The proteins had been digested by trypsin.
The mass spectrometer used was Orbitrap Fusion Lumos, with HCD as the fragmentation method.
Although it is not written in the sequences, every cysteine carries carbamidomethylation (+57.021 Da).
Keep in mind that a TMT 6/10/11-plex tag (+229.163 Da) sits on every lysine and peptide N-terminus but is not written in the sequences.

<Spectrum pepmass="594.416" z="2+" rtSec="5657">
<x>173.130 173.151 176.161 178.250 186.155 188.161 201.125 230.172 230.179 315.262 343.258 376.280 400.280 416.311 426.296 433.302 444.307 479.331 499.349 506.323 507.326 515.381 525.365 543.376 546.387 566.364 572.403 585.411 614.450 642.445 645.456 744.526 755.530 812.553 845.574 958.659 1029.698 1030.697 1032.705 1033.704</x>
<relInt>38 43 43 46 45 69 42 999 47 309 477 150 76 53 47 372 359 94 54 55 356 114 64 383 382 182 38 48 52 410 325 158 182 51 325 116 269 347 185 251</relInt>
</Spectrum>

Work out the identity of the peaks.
[(376.28, "y1 +K"), (433.30, "y2 +G"), (546.39, "y3 +L"), (645.46, "y4 +V"), (744.53, "y5 +V"), (845.57, "y6 +T"), (343.26, "b1 +L"), (444.31, "b2 +T"), (543.38, "b3 +V"), (642.45, "b4 +V"), (755.53, "b5 +L"), (812.55, "b6 +G"), (426.30, "b2-18"), (525.37, "b3-18"), (315.26, "a1"), (416.31, "a2"), (515.38, "a3"), (614.45, "a4"), (585.41, "precursor-18^2"), (173.13, "internal-TV-28"), (201.13, "internal-TV"), (230.17, "whole tag")]

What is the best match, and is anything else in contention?
LTVVLGK, near certain, 99%

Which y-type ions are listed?
y1, y2, y3, y4, y5 and y6.

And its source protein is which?
Cell divisionFtsK/SpoIIIE (Dhaf_3131, B8G093), residues 427 to 433.

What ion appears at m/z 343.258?
The m/z 343.258 peak is b1, meaning the first residue (L), charge 1+.

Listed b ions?
b1, b2, b3, b4, b5 and b6.